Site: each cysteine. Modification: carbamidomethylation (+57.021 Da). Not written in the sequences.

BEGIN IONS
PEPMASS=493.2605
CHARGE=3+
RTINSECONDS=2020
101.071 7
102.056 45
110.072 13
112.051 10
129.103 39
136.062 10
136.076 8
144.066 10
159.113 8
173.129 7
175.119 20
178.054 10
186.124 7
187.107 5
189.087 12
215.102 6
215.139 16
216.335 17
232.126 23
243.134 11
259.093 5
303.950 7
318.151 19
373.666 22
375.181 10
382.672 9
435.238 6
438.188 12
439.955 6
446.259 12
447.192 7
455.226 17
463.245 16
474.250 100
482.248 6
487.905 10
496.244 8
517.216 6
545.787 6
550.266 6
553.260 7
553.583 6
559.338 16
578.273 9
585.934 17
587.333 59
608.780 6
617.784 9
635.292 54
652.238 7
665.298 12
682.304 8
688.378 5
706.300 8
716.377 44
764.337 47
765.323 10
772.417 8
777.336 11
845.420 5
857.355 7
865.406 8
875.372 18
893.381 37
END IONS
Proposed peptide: GKINSITVDN[+0.9840]CKK
Match confidence: 0.60
Also possible: none of these - 0.40
Matched peaks: [(129.10, "y1-H2O"), (186.12, "b2"), (435.24, "y3"), (550.27, "y4"), (665.30, "y5"), (865.41, "y7")]

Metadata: Sample from Mus musculus. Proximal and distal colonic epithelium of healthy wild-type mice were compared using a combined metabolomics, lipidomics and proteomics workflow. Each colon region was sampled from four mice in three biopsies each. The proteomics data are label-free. Experimental condition: genotype: wild type; health: healthy. Proteins were cut into peptides with trypsin. Acquired on Q Exactive HF-X with HCD.